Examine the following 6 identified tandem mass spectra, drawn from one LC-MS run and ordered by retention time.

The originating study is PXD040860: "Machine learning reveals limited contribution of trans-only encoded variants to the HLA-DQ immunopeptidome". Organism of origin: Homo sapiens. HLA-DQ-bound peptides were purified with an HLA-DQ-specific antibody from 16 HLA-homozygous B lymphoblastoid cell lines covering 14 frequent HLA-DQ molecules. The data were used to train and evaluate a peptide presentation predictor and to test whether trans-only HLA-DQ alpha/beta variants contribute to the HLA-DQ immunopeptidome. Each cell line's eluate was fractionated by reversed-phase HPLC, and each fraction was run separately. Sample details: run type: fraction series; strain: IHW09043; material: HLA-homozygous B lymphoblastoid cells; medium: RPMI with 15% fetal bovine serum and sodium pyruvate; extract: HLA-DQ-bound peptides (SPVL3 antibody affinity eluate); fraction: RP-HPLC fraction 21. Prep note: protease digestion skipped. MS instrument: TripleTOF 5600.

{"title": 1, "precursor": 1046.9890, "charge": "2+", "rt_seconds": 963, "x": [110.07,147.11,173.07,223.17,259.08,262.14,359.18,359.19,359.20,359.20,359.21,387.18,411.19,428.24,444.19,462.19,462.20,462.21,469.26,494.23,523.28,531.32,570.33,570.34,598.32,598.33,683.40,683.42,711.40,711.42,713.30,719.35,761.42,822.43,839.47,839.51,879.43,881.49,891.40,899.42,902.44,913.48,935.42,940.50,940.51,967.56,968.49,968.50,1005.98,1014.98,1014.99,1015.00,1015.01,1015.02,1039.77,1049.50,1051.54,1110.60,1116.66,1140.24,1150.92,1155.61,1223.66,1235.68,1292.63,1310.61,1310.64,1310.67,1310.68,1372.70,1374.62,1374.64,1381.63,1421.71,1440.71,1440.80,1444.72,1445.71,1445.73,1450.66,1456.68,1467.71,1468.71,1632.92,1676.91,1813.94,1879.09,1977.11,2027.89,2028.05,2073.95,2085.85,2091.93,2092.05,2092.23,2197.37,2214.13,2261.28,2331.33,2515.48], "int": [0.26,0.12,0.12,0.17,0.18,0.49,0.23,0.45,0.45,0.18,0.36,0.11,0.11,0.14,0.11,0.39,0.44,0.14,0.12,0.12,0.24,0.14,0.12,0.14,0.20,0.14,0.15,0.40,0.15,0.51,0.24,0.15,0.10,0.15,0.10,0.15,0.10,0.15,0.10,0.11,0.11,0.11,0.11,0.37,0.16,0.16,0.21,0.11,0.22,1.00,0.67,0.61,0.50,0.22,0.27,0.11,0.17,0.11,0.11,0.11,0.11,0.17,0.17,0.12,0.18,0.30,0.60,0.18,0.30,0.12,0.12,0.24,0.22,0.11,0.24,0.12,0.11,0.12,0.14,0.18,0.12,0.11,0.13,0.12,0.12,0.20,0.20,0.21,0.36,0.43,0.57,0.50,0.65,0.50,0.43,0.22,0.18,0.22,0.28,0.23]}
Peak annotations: 147.11 y(1), 262.14 y(2), 359.20 y(3), 462.20 y(4), 719.35 y(7), 891.40 y(9), 598.33 b(6), 711.42 b(7), 839.47 b(8), 968.50 b(9), 1374.62 b(13), 444.19 y(4)-H2O, 902.44 y(17)-H2O++, 411.19 b(4)-NH3, 1310.64 b(13)-CH4SO, 1468.71 b(15)-CH4SO, 570.34 a(6), 1014.99 p-CH4SO++
Sequences that fit:
  SPSRGLIQEM[+15.9949]SGDASVCPDK: fairly high, 90%
Molecular formula: C84H141N25O33S2
Calculated monoisotopic mass: 2091.9565 Da
Explained intensity: 20%
From protein: Semaphorin-4D (SEMA4D, Q92854)
Organism: Homo sapiens

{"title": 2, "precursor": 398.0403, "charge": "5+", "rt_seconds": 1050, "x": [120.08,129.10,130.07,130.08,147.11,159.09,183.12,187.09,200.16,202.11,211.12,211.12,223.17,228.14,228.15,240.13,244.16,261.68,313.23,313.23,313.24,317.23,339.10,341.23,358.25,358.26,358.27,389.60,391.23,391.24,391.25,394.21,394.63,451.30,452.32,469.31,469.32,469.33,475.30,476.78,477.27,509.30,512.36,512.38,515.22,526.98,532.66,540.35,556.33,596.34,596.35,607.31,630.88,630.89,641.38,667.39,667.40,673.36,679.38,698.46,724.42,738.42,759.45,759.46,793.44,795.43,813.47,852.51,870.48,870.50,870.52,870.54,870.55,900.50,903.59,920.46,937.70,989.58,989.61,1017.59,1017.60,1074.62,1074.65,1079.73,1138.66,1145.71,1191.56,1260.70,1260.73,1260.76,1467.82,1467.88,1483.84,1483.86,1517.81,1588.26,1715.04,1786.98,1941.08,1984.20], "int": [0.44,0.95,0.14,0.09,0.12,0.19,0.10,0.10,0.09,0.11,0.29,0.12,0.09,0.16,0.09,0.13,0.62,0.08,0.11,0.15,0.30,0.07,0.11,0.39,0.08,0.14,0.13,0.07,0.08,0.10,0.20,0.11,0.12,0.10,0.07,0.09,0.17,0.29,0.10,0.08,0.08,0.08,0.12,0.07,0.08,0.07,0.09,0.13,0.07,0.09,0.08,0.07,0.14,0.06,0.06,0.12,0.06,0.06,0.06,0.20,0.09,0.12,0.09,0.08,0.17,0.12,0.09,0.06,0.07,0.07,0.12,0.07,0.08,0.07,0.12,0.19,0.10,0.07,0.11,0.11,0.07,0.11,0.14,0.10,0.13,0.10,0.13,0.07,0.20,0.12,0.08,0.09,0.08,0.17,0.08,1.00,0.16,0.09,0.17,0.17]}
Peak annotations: 147.11 y(1), 244.16 y(2), 391.24 y(3), 1074.65 y(9), 1260.73 y(11), 630.88 y(11)++, 759.45 y(13)++, 228.14 b(2), 341.23 b(3), 469.33 b(4), 813.47 b(7), 1467.88 b(13), 532.66 b(14)+++, 129.10 y(1)-H2O, 211.12 b(2)-NH3, 261.68 b(5)-H2O++, 313.23 a(3), 394.63 p-NH3^5, 313.23 int(ALK), 120.08 imm. F, 159.09 imm. W
Sequences that fit:
  RALKAWSVARLSQKFPK: high, 99%
Molecular formula: C92H152N28O21
Calculated monoisotopic mass: 1985.1687 Da
Explained intensity: 35%
From protein: Albumin (ALB, P02769)
Organism: Bos taurus

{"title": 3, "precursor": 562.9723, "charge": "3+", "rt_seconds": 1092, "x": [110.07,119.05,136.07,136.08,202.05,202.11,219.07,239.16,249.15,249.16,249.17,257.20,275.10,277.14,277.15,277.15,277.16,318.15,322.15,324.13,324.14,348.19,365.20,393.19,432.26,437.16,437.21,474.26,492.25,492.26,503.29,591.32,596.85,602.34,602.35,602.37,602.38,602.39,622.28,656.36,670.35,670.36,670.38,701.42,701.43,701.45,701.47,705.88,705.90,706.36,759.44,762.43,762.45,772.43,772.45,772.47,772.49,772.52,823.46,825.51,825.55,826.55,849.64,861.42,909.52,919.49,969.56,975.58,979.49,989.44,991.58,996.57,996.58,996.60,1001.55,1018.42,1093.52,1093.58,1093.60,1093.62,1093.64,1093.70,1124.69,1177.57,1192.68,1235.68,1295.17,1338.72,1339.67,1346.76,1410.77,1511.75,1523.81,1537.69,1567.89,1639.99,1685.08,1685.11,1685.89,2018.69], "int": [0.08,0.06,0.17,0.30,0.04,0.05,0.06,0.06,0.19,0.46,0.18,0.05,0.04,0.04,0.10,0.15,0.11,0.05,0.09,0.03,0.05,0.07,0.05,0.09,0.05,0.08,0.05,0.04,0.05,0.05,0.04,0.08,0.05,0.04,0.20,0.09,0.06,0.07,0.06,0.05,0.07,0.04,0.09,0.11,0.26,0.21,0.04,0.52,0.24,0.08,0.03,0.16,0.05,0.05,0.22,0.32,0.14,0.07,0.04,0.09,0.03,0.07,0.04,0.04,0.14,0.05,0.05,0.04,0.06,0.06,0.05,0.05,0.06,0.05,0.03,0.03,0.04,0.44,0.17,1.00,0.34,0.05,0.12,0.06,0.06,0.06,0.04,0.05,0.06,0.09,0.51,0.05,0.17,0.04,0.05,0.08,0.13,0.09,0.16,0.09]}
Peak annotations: 432.26 y(4), 503.29 y(5), 602.37 y(6), 701.43 y(7), 772.47 y(8), 909.52 y(9), 996.57 y(10), 1093.62 y(11), 1192.68 y(12), 596.85 y(12)++, 670.36 y(13)++, 1410.77 y(14), 705.88 y(14)++, 1523.81 y(15), 762.43 y(15)++, 277.15 b(2), 348.19 b(3), 1346.76 y(14)-CH4SO, 249.16 a(2), 322.15 int(PSH), 393.19 int(PSHA), 492.26 int(PSHAV), 591.32 int(PSHAVV), 110.07 imm. H, 136.08 imm. Y
Sequences that fit:
  YLAM[+15.9949]VPSHAVVARTVG: high, 99%
Molecular formula: C75H123N21O21S
Calculated monoisotopic mass: 1685.8923 Da
Explained intensity: 44%
From protein: Serotransferrin (TF, Q29443)
Organism: Bos taurus

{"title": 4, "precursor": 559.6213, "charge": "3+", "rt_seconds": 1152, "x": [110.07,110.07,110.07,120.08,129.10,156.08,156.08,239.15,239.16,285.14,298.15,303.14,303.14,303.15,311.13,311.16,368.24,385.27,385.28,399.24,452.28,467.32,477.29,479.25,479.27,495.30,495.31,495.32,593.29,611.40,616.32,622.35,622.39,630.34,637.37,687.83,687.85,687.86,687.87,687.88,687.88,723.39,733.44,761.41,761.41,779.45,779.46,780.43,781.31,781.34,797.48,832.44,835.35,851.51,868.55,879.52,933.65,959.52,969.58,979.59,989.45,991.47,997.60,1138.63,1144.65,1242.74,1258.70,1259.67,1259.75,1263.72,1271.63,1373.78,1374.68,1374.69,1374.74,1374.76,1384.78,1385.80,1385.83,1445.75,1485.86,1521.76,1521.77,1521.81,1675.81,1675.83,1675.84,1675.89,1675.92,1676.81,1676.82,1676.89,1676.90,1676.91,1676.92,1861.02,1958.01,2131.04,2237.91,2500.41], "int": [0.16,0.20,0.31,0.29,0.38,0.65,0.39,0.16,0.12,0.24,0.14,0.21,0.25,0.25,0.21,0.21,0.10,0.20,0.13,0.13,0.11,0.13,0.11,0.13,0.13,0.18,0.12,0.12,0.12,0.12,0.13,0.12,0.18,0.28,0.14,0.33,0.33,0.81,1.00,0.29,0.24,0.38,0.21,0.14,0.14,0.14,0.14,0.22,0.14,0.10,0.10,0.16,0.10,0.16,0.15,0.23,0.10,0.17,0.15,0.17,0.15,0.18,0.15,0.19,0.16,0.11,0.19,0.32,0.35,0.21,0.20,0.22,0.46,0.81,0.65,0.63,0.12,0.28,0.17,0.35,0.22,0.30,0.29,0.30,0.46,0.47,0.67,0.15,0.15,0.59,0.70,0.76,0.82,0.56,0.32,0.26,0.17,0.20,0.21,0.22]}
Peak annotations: 156.08 y(1), 303.14 y(2), 781.31 y(6), 797.48 b(8), 399.24 b(8)++, 997.60 b(10), 1144.65 b(11), 1259.67 b(12), 630.34 b(12)++, 1374.69 b(13), 687.86 b(13)++, 1521.77 b(14), 761.41 b(14)++, 285.14 y(2)-H2O, 239.15 b(2)-NH3, 452.28 b(4)-NH3, 779.46 b(8)-H2O, 780.43 b(8)-NH3, 879.52 b(9)-NH3, 979.59 b(10)-H2O, 110.07 imm. H
Sequences that fit:
  RVRGAVASVTFDDFH: high, 99%
Molecular formula: C74H113N23O22
Calculated monoisotopic mass: 1675.8431 Da
Explained intensity: 21%
From protein: Major vault protein (MVP, Q14764)
Organism: Homo sapiens

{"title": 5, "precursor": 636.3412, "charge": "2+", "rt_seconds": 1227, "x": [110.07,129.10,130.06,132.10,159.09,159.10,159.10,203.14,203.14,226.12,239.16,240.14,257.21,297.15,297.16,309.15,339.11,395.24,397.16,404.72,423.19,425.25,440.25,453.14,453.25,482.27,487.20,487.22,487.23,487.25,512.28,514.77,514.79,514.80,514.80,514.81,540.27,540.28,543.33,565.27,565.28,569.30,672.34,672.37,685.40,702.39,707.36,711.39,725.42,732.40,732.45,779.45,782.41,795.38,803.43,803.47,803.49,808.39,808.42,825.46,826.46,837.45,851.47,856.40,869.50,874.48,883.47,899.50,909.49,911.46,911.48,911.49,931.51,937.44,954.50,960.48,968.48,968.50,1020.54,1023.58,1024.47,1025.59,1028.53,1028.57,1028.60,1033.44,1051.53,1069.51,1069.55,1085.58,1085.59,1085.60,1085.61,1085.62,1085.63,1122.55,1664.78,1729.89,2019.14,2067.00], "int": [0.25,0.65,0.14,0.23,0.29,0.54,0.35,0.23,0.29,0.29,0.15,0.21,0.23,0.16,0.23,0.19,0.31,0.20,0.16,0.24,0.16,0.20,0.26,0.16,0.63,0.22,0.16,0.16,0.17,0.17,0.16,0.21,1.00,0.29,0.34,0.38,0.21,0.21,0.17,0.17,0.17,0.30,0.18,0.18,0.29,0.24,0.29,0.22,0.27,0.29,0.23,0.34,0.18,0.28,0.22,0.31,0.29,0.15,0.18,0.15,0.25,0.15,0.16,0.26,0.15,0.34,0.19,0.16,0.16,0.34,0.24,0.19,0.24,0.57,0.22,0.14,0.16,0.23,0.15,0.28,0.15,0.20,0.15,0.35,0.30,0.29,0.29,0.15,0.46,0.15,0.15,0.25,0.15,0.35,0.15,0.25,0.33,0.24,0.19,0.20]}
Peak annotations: 132.10 y(1), 203.14 y(2), 803.47 y(9), 931.51 y(11), 1028.57 y(12), 514.79 y(12)++, 1085.60 y(13), 911.48 b(10), 968.50 b(11), 1069.55 b(12), 795.38 b(9)-NH3, 1051.53 b(12)-H2O, 1122.55 b(13)-H2O
Sequences that fit:
  WGPGAAKSGVGTAL: high, 99%
Molecular formula: C57H90N16O17
Calculated monoisotopic mass: 1270.6670 Da
Explained intensity: 18%
From protein: Transferrin receptor protein 1 (TFRC, P02786)
Organism: Homo sapiens

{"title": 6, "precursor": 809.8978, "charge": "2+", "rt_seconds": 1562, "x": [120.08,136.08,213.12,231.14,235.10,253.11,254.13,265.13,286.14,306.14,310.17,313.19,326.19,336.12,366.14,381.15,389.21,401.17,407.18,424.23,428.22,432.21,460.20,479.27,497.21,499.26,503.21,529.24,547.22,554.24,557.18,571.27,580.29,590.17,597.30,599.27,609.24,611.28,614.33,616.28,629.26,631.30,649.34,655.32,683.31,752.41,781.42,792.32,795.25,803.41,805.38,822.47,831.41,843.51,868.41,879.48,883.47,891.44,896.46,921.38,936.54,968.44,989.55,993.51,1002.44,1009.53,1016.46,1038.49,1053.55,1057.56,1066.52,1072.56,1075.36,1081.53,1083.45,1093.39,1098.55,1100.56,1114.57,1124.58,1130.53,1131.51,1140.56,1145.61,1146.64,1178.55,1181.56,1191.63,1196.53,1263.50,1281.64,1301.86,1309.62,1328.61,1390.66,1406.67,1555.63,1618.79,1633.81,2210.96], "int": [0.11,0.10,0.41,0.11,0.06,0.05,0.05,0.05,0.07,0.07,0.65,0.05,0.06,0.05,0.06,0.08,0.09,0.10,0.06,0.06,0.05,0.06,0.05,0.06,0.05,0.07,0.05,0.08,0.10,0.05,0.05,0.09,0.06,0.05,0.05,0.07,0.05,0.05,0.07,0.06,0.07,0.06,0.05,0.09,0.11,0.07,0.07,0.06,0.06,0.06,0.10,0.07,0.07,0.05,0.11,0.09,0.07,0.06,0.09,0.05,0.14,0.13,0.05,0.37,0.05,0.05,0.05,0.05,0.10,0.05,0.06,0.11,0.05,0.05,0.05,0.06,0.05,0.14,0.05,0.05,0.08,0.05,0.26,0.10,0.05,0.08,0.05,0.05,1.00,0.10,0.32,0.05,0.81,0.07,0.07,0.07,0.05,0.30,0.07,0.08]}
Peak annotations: 213.12 y(2), 310.17 y(3), 879.48 y(9), 993.51 y(11), 1140.56 y(12), 1390.66 y(14), 683.31 b(6), 1196.53 b(12), 1309.62 b(13), 655.32 b(13)++, 1406.67 b(14), 1618.79 p
Sequences that fit:
  LDYSFGGGAGRDIPPP: high, 99%
Molecular formula: C73H107N19O23
Calculated monoisotopic mass: 1617.7787 Da
Explained intensity: 41%
From protein: Neurogenic locus notch homolog protein 1 (NOTCH1, P46531)
Organism: Homo sapiens